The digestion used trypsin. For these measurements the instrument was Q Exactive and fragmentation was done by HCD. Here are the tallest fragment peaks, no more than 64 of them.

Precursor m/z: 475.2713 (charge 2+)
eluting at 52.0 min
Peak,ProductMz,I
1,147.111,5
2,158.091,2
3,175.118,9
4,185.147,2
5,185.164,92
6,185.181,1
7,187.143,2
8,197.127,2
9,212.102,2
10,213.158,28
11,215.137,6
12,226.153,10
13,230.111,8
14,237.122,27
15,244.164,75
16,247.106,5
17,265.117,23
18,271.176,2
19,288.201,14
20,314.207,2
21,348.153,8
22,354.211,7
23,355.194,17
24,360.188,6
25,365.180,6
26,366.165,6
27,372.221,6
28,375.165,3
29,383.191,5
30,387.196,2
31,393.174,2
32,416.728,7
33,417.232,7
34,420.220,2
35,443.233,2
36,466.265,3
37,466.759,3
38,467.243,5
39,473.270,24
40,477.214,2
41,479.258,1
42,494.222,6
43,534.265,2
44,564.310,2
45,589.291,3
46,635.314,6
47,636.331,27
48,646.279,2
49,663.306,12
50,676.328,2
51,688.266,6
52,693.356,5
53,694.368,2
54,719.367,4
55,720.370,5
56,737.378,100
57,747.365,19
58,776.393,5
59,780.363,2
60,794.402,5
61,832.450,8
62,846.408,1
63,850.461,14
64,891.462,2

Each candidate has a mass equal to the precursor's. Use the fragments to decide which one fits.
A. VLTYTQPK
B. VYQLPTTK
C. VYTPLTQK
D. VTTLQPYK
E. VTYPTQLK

Result: A, VLTYTQPK.

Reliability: 0.99
Peak identities: y1+ (147.111) | a2+ (185.164) | int. LT-CO (187.143) | int. LT-H2O (197.127) | int. TQ-H2O (212.102) | b2+ (213.158) | int. LT (215.137) | y2-H2O+ (226.153) | int. TQ (230.111) | int. TY-CO (237.122) | y2+ (244.164) | int. TY-H2O (247.106) | int. TY (265.117) | b3+ (314.207) | int. TYT-H2O (348.153) | y3-H2O+ (354.211) | y3-NH3+ (355.194) | y6-H2O++ (360.188) | int. TYT (366.165) | y3+ (372.221) | int. YTQ-H2O (375.165) | int. YTQ (393.174) | y7-H2O++ (416.728) | y7-H2O++ 13C (417.232) | prec-H2O++ (466.265) | prec-NH3++ (466.759) | y4+ (473.270) | int. TYTQ (494.222) | y5+ (636.331) | y6-H2O+ (719.367) | y6+ (737.378) | y7-H2O+ (832.450) | y7+ (850.461)